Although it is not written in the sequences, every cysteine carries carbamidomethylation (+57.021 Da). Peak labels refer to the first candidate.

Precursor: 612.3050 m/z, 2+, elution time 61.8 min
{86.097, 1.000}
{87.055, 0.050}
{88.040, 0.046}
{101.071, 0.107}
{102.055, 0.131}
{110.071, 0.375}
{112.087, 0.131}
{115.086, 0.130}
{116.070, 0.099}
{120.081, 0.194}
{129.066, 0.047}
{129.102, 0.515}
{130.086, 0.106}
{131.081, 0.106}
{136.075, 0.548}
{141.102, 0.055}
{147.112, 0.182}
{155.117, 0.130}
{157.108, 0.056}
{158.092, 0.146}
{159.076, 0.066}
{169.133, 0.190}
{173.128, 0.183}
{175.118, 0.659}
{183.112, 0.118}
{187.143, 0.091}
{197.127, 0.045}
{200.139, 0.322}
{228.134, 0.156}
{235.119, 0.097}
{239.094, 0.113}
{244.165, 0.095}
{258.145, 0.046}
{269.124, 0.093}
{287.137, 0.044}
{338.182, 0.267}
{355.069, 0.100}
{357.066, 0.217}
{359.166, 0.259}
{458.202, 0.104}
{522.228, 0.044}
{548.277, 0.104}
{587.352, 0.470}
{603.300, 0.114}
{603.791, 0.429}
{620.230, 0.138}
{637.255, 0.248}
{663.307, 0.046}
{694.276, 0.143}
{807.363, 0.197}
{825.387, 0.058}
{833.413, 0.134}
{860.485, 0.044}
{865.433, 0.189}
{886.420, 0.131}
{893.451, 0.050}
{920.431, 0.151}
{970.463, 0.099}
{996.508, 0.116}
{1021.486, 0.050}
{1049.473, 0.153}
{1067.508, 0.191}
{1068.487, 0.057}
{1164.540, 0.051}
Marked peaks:
- y1, 175.118
- y5, 587.352
- y7, 865.433
- y9, 1067.508
- b3, 359.166
- b4, 522.228
- b5, 637.255
- b6, 694.276
- b7, 807.363
- b8, 920.431
- b9, 1049.473
- y1-H2O, 157.108
- y1-NH3, 158.092
- y2-NH3, 287.137
- b5-NH3, 620.230
- a9, 1021.486
- precursor-H2O^2+, 603.300
- precursor-NH3^2+, 603.791
- imm(L/I), 86.097
- imm(D), 88.040
- imm(E), 102.055
- imm(R-NH3), 112.087
- imm(Y), 136.075
Sequence: RSDYDGLLER 99%
PTMs: none
Monoisotopic mass: 1222.5942 Da
Bonds covered: 8 of 9
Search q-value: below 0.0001
Observed mass: 1222.595 Da

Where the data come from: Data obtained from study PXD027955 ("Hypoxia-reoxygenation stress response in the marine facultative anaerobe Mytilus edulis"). This sample is of Mytilus edulis origin. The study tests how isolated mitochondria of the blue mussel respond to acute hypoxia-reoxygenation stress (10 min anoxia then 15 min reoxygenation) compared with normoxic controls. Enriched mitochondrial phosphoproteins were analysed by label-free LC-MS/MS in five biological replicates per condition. Sample conditions: material: digestive gland mitochondria; extract: phosphoprotein enrichment; treatment: hypoxia-reoxygenation (10 min anoxia, 15 min reoxygenation). The protease used was trypsin. Measured on Q Exactive.